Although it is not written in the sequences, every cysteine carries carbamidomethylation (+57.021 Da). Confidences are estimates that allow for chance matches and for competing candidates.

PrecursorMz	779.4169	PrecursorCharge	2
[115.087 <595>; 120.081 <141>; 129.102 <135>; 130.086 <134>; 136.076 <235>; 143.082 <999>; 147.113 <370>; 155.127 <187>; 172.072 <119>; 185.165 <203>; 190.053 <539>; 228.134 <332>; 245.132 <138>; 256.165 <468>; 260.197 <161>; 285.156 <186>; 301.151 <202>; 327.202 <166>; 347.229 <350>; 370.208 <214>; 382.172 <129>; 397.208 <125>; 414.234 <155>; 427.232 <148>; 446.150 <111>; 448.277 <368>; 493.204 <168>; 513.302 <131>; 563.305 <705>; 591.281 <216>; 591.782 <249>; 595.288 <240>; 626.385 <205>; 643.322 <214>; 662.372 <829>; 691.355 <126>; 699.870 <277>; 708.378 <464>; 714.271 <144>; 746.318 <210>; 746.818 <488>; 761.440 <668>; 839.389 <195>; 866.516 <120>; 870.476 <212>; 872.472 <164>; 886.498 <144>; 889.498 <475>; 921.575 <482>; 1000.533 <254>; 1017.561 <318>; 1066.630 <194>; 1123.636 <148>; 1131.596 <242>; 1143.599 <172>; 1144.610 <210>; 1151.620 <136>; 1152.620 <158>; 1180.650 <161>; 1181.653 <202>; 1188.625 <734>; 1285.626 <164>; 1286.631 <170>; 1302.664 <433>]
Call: (+43.01)-VLNGNQQVVDTSLK
Reliability: confident
Competing matches: none found
PTMs: carbamylation on the N-terminus | Molecular formula: C65H112N20O24 | Intensity explained: 59% | Cleavages seen: 13 of 13 | From protein: FMR1-interacting protein NUFIP2 (NUFIP2, Q7Z417) | Location: 123-136 | Species: Homo sapiens | Precursor neutral mass: 1556.819 Da | Residues whose order the peaks leave open: none
Assigned peaks: {"b1": 143.082, "y6": 662.372, "y11": 1188.625, "y5": 563.305, "y7": 761.440, "a1": 115.087, "y8": 889.498, "b2": 256.165, "y13++": 708.378, "y12": 1302.664, "y1": 147.113, "y4": 448.277, "y3": 347.229, "LN internal": 228.134, "y9": 1017.561, "y13-NH3++": 699.870, "y9-NH3": 1000.533, "y10": 1131.596, "y12-NH3++": 643.322, "b3": 370.208, "LNG internal": 285.156, "QVV internal": 327.202, "y8-NH3": 872.472, "y2": 260.197, "b4": 427.232, "y1-H2O": 129.102, "y1-NH3": 130.086, "NG internal": 172.072}

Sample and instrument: This one is from Homo sapiens. Recorded for this sample: material: cells; strain: 143B.TK- and its rho0 derivative (mixed); method: SILAC labelling, Q Exactive; silac mix: rho0 cells versus parental 143B.TK- cells. Digestion: trypsin. The spectra were recorded with HCD fragmentation.